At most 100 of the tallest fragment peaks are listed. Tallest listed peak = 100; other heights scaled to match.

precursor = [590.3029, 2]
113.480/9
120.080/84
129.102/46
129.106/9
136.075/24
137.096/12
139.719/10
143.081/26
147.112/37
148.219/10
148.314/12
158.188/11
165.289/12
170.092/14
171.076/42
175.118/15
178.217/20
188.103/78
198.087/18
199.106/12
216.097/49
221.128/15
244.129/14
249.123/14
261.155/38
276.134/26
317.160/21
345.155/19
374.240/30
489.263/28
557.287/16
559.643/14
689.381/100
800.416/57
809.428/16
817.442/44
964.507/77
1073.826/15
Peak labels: y1 at 147.112, y2 at 261.155, y3 at 374.240, y4 at 489.263, y6 at 689.381, y7 at 817.442, y8 at 964.507, b2 at 216.097, y1-H2O at 129.102, y2-NH3 at 244.129, y7-NH3 at 800.416, b2-H2O at 198.087, b3-H2O at 345.155, a2 at 188.103, internal TF-CO at 221.128, internal TF at 249.123, internal FQ at 276.134, immonium F at 120.080
Top candidate: NTFQVTDLNK - 99%
Formula: C51H82N14O18
Calculated monoisotopic mass: 1178.5932 Da
Error: -1.6 ppm
Taxon: Flavobacterium johnsoniae
Order taken from the database: N1-T2, V5-T6

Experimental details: The sample was obtained from Flavobacterium johnsoniae UW101. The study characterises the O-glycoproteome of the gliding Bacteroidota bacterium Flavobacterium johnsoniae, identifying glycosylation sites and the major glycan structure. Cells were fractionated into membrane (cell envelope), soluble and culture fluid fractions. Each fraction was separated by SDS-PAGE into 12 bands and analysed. Experimental condition: strain: UW101; extract: SDS-PAGE gel bands, trypsin digest. Digestion was done with trypsin. The experiment used Orbitrap Fusion Lumos as its mass spectrometer.